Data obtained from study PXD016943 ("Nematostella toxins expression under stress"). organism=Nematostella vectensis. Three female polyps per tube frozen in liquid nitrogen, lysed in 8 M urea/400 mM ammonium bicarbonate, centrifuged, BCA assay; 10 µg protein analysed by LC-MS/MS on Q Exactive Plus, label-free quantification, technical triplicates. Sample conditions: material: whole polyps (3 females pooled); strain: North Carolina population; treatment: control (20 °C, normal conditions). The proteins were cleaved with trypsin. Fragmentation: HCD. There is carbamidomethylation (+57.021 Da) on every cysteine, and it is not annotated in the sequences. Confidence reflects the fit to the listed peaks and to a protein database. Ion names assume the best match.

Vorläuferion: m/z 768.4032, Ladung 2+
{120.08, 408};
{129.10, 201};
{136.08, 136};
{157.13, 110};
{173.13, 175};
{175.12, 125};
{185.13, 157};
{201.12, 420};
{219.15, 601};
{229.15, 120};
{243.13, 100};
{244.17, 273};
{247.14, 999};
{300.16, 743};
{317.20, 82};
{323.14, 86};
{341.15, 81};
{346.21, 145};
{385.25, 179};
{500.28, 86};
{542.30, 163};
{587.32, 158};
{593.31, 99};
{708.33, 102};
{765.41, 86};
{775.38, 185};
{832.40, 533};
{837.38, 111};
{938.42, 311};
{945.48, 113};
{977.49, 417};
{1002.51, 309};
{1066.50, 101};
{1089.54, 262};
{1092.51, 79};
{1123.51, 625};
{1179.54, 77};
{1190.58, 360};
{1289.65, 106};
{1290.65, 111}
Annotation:
120.08 → F immonium
129.10 → y1-18
173.13 → internal VT-28
201.12 → internal VT
219.15 → a2
244.17 → y2
247.14 → b2
346.21 → b3
500.28 → y5
587.32 → y6
775.38 → y8
832.40 → y9
945.48 → y10
1002.51 → y11
1089.54 → y12
1190.58 → y13
1289.65 → y14
ID: VFVTSGLGGMSGAQPK
Probability correct: 0.99
Modifications: none | Theoretical neutral mass: 1534.7814 Da | Intensity explained: 56% | Cleavages seen: 10 of 15 | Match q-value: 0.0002 | Organism: Nematostella vectensis | Measured neutral mass: 1534.792 Da | Residues whose order the peaks leave open: V1-F2, G9-M10, G12-Q14, P15-K16